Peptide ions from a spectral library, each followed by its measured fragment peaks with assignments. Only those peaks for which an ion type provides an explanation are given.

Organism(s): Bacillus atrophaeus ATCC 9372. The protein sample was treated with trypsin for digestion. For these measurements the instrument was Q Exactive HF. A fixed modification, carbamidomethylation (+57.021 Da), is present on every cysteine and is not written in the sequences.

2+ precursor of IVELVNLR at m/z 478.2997
72.08 235 [immonium V]
84.04 61 [immonium E-H2O]
86.10 1000 [immonium L/I]
175.12 79 [y1]
185.16 458 [a2]
213.16 120 [b2]
342.20 52 [b3]
402.24 68 [y3]
501.31 119 [y4]
614.40 145 [y5]
743.44 356 [y6]
842.51 67 [y7]
Estimated confidence: 99%

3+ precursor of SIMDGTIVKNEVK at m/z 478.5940
104.05 99 [immonium M]
129.10 127 [y1-H2O]
130.09 51 [y1-NH3]
147.11 104 [y1]
173.13 1000 [a2]
201.12 123 [b2]
219.08 32 [int MD-CO]
228.17 20 [y2-H2O]
246.18 100 [y2]
247.07 60 [int MD]
256.09 17 [int DGT-H2O]
274.10 32 [int DGT]
304.10 27 [int MDG]
343.16 19 [int NEV]
405.14 28 [int MDGT]
415.26 18 [y7++]
471.26 38 [y4-H2O]
485.29 27 [y9-H2O++]
489.26 58 [y4]
494.29 77 [y9++]
542.80 19 [y10-H2O++]
551.81 84 [y10++]
608.32 30 [y11-H2O++]
716.43 136 [y6]
829.51 88 [y7]
930.56 22 [y8]
987.58 56 [y9]
1102.61 45 [y10]
Estimated confidence: 99%

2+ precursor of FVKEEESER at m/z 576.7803
84.08 178 [immonium K-NH3]
120.08 341 [immonium F]
175.12 205 [y1]
219.15 658 [a2]
247.14 144 [b2]
445.20 299 [y7-NH3++]
453.71 1000 [y7++]
503.25 168 [y8++]
520.24 177 [y4]
649.27 469 [y5]
778.32 710 [y6]
906.41 648 [y7]
Estimated confidence: 99%

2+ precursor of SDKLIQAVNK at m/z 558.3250
84.08 344 [immonium K-NH3]
86.10 61 [immonium L/I]
129.10 1000 [y1-H2O]
130.09 60 [y1-NH3]
143.12 24 [int AV-CO]
147.11 199 [y1]
171.11 36 [int AV]
175.07 28 [a2]
203.07 42 [b2]
242.15 40 [int IQ]
243.14 23 [y2-H2O]
244.13 145 [y2-NH3]
261.16 293 [y2]
299.17 26 [int QAV]
313.15 95 [b3-H2O]
313.19 60 [int IQA]
331.16 94 [b3]
343.20 35 [b6++]
355.23 33 [int LIQ]
360.22 85 [y3]
416.25 29 [a4]
431.26 135 [y4]
444.25 280 [b4]
448.78 22 [y8-NH3++]
457.29 191 [y8++]
514.81 28 [y9++]
542.30 78 [y5-NH3]
549.32 38 [prec-H2O++]
549.82 25 [prec-NH3++]
655.37 32 [y6-NH3]
672.40 395 [y6]
685.39 23 [b6]
738.41 25 [b7-H2O]
756.42 74 [b7]
785.49 299 [y7]
913.58 46 [y8]
Estimated confidence: 99%